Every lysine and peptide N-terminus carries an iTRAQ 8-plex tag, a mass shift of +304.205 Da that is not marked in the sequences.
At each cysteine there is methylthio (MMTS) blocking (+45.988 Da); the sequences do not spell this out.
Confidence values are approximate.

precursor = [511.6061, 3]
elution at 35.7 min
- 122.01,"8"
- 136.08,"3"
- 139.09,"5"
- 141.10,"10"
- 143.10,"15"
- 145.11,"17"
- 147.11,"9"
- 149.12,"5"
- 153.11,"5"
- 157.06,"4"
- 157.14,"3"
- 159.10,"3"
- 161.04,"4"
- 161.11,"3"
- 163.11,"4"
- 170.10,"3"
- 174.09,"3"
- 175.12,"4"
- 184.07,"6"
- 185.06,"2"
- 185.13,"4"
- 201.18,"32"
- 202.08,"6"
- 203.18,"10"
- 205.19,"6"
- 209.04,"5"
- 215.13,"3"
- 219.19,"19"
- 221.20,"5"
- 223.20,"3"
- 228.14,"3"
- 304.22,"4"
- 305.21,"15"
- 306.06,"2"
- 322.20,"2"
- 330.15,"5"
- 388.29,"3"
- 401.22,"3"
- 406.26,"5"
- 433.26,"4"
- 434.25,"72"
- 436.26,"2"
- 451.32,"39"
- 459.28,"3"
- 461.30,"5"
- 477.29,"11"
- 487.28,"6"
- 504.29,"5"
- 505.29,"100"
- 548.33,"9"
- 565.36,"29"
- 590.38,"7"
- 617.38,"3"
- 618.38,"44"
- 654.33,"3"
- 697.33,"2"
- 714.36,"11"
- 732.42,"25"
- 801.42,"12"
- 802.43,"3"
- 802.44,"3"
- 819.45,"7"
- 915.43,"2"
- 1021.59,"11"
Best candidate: EALNSCNK
Probability: 99%
Not ruled out: none
PTMs: only the fixed ones
Calculated monoisotopic mass: 1531.7948 Da
Bonds covered: 7 of 7
Fragment annotation: 505.29 b2 | 434.25 b1 | 618.38 b3 | 451.32 y1 | 565.36 y2 | 732.42 b4 | 305.21 intact tag | 477.29 a2 | 714.36 y3 | 548.33 y2-NH3 | 590.38 a3 | 819.45 b5 | 487.28 b2-H2O | 406.26 a1 | 185.13 int AL | 802.43 b5-NH3 | 697.33 y3-NH3 | 915.43 y5

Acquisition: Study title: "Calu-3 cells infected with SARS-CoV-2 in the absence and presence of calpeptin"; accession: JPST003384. The material is from Homo sapiens. The study examines how the proteome of the human lung adenocarcinoma cell line Calu-3 changes on SARS-CoV-2 infection. Infection was done with and without calpeptin, a cysteine protease inhibitor that acts on the viral protease Mpro and on host cathepsin L and calpain. Each sample was fractionated, apparently by cation exchange, and the fractions were analysed by LC-MS/MS. Cell lysate proteins digested and fractionated (apparently cation exchange, CEX fractions); 85 min LC gradient on a TripleTOF 5600. Experimental condition: strain: Calu-3; material: cells. Protein cleavage by trypsin. These spectra were measured on TripleTOF 5600.